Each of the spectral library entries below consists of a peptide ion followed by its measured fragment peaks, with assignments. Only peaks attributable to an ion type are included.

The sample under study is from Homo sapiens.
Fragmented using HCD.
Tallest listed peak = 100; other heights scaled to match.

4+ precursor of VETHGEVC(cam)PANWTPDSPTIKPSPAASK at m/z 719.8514
201.122 ... 7.4% a_2
213.085 ... 7.1% internal PD
234.144 ... 9.8% y_2
283.141 ... 13.1% internal PAN
300.116 ... 8.7% internal PDS
301.129 ... 11.8% internal NW
456.693 ... 6.9% b_8²⁺
465.915 ... 6.8% y_14³⁺
473.271 ... 10.4% y_5
548.816 ... 8.2% y_11²⁺
592.339 ... 30.4% y_12²⁺
649.852 ... 9.7% y_13²⁺
653.288 ... 13.8% b_6
657.356 ... 42.3% y_7
690.793 ... 7.5% b_12²⁺
698.378 ... 100.0% y_14²⁺
748.901 ... 41.6% y_15²⁺
752.358 ... 30.8% b_7
785.451 ... 18.9% y_8
841.931 ... 7.5% y_16²⁺
898.968 ... 11.3% y_17²⁺
912.387 ... 61.8% b_8
1080.475 ... 14.8% b_10
1096.639 ... 20.2% y_11
1194.522 ... 25.4% b_11
1395.751 ... 29.2% y_14
Estimated confidence: very high

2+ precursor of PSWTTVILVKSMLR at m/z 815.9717
157.098 ... 10.5% a_2
159.092 ... 89.6% imm W
175.120 ... 9.9% y_1
185.092 ... 29.2% b_2
353.161 ... 49.4% b_3-H2O
371.170 ... 26.8% b_3
454.209 ... 27.8% b_4-H2O
472.218 ... 9.2% b_4
506.276 ... 32.9% y_4
555.260 ... 23.5% b_5-H2O
634.369 ... 48.4% y_5
654.330 ... 7.3% b_6-H2O
672.342 ... 5.7% b_6
733.438 ... 59.0% y_6
846.524 ... 66.0% y_7
959.610 ... 100.0% y_8
1058.677 ... 46.2% y_9
1159.720 ... 41.3% y_10
1260.780 ... 41.1% y_11
Estimated confidence: very high

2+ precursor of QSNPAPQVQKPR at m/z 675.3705
175.118 ... 13.0% y_1
198.087 ... 16.5% b_2-H2O
212.102 ... 9.0% internal NP
216.097 ... 18.9% b_2
226.118 ... 12.9% internal PQ
272.171 ... 17.8% y_2
312.130 ... 15.3% b_3-H2O
313.113 ... 19.1% b_3-NH3
325.186 ... 7.7% internal PQV
330.140 ... 10.9% b_3
426.754 ... 23.6% y_7²⁺
510.797 ... 11.7% y_9²⁺
528.322 ... 10.9% y_4
627.385 ... 8.1% y_5
666.360 ... 13.4% precursor-H2O²⁺
755.439 ... 8.1% y_6
852.503 ... 100.0% y_7
923.535 ... 12.5% y_8
Estimated confidence: very high

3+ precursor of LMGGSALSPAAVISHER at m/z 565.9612
104.053 ... 14.2% imm M
141.102 ... 5.6% internal PA-CO
169.097 ... 5.4% internal PA
175.119 ... 8.5% y_1
202.082 ... 6.2% internal GGS
217.137 ... 98.1% a_2
240.135 ... 7.3% internal PAA
245.130 ... 10.5% b_2
272.161 ... 5.7% internal SAL
273.119 ... 17.9% internal GGSA
302.154 ... 5.0% b_3
321.173 ... 5.0% y_5²⁺
441.223 ... 8.7% y_3
490.269 ... 38.8% y_9²⁺
528.254 ... 25.0% y_4
533.782 ... 26.8% y_10²⁺
590.327 ... 8.8% y_11²⁺
641.336 ... 32.5% y_5
717.386 ... 9.2% y_15-H2O²⁺
726.379 ... 22.9% y_15²⁺
740.406 ... 17.6% y_6
811.442 ... 22.9% y_7
882.474 ... 21.0% y_8
979.530 ... 100.0% y_9
1066.561 ... 51.8% y_10
Estimated confidence: high